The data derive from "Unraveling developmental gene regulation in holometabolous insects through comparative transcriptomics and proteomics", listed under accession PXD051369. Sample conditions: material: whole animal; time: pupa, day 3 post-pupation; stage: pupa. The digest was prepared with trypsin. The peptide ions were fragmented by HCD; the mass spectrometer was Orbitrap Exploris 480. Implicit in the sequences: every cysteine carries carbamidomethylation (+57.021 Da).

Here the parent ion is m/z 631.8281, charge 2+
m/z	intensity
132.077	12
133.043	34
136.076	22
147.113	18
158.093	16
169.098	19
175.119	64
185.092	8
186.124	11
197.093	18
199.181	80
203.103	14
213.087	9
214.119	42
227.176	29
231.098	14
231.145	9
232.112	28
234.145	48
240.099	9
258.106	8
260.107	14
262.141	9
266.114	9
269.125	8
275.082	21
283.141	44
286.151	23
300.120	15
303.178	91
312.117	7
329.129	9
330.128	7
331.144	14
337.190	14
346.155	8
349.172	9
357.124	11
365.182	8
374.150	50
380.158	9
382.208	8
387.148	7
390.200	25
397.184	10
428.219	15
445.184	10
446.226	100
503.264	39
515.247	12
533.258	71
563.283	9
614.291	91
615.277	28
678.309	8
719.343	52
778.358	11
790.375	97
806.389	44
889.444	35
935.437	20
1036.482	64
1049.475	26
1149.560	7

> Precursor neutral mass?
The value is 1261.642 Da, the product of (m/z − 1.00728) and 2.

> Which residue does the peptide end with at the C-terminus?
K, that is, lysine.

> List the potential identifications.
LLTESSELGADK [confident, 99%]

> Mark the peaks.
{"199.181": "a2", "1036.482": "y10", "806.389": "y8", "227.176": "b2", "390.200": "y4", "935.437": "y9", "147.113": "y1", "262.141": "y2", "1149.560": "y11"}
Probable co-eluting peptide: VNCVAWSPDSK, 2+, precursor 631.80. Ions: b2 214.119, y2 234.145, y3 349.172, b3 374.150, y4 446.226, y5 533.258, y6 719.343, y7 790.375, y8 889.444, y9 1049.475